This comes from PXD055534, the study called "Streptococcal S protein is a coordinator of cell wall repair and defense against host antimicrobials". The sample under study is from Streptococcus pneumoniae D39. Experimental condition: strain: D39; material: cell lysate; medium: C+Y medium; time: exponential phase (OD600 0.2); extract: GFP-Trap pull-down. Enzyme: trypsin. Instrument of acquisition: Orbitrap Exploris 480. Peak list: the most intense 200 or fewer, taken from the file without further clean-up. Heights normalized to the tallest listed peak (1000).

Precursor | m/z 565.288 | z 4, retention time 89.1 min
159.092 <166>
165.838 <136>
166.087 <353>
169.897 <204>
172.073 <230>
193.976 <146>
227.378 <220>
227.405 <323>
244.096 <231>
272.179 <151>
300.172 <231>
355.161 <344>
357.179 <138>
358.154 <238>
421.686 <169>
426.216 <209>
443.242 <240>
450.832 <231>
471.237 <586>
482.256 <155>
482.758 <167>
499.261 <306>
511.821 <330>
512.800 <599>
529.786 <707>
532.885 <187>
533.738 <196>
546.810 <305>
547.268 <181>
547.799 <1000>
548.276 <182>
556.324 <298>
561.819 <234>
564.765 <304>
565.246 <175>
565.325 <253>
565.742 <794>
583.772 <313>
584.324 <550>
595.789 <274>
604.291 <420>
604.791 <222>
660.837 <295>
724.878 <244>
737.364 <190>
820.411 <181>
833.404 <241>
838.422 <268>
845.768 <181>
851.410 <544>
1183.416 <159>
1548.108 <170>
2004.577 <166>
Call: IWGNLPEQINEINTHHTNK (70%); else IWGNIPEQINEINTHHTNK (30%)
Observed mass: 2257.123 Da
Explained peaks for the leading candidate: 499.261 -> y(4), 737.364 -> y(6) +TH, 851.410 -> y(7) +N, 426.216 -> y(7) 2+, 482.758 -> y(8) 2+ +I, 547.268 -> y(9) 2+ +E, 604.291 -> y(10) 2+ +N, 660.837 -> y(11) 2+ +I, 724.878 -> y(12) 2+ +Q, 300.172 -> b(2) +IW, 471.237 -> b(4) +GN, 584.324 -> b(5) +L, 833.404 -> y(7)-H2O, 595.789 -> y(10)-NH3 2+, 272.179 -> a(2), 443.242 -> a(4), 556.324 -> a(5), 355.161 -> int. PEQ, 357.179 -> int. INE, 358.154 -> int. WGN, 159.092 -> immonium W, 604.791 -> y(10) 2+ isotope